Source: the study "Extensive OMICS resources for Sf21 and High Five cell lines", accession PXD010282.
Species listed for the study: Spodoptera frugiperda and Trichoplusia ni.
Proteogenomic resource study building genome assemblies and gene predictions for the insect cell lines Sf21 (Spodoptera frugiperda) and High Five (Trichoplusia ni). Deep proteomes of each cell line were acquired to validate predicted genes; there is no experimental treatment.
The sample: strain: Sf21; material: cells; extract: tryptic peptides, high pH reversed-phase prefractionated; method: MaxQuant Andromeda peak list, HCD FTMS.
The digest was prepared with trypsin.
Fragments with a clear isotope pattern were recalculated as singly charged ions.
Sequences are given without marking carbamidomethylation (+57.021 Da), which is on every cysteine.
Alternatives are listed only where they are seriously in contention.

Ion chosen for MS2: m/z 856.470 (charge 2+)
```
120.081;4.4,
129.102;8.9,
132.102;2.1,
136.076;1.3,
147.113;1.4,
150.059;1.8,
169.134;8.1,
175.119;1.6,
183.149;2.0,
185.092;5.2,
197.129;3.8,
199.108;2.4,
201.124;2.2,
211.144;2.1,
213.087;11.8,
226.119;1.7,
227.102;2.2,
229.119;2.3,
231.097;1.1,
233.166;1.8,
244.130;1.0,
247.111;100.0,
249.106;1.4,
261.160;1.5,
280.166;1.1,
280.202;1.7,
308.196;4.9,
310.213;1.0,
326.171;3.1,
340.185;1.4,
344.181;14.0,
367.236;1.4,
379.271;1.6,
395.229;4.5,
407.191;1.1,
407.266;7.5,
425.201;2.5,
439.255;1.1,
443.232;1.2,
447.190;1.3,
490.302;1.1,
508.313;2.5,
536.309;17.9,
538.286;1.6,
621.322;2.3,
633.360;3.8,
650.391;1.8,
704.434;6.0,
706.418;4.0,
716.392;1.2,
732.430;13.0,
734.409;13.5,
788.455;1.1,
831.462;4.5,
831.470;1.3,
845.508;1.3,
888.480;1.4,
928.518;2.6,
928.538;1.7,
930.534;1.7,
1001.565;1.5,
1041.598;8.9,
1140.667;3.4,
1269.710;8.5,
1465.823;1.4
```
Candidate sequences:
1. LPEPTPVPPIVEPVPM (0.99)
Chemical formula: C81H130N16O22S | Theoretical neutral mass: 1710.9266 Da | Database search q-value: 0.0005 | Measured neutral mass: 1710.925 Da
Assigned peaks:
| m/z | ion |
|---|---|
| 150.059 | y1 |
| 169.134 | int(PV-CO) |
| 183.149 | a2 |
| 197.129 | int(PV) |
| 199.108 | int(PT) |
| 201.124 | int(VE-CO) |
| 211.144 | b2 |
| 227.102 | int(PE) |
| 229.119 | int(VE) |
| 247.111 | y2 |
| 308.196 | int(PPI) |
| 310.213 | int(PIV) |
| 326.171 | int(VEP) |
| 340.185 | b3 |
| 395.229 | int(PTPV) |
| 407.266 | int(VPPI) |
| 425.201 | int(PEPT) |
| 439.255 | int(PIVE) |
| 443.232 | y4 |
| 536.309 | int(PPIVE) |
| 538.286 | b5 |
| 621.322 | int(PEPTPV) |
| 633.360 | int(PPIVEP) |
| 706.418 | a7 |
| 716.392 | b7-H2O |
| 734.409 | b7 |
| 831.462 | b8 |
| 928.518 | b9 |
| 1041.598 | b10 |
| 1140.667 | b11 |
| 1269.710 | b12 |
| 1465.823 | b14 |